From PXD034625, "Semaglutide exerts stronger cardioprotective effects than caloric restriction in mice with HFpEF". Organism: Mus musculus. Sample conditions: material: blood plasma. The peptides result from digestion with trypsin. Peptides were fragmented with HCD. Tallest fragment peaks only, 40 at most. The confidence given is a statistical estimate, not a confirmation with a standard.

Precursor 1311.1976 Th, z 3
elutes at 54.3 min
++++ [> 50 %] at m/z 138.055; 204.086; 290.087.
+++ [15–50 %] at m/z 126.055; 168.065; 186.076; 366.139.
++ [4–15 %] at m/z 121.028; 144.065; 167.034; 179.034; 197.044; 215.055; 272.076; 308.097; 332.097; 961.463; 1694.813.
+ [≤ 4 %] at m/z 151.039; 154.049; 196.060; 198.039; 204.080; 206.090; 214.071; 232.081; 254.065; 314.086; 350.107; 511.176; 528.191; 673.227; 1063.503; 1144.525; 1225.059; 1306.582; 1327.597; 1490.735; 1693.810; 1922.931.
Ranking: no confident match
Measured neutral mass: 3930.571 Da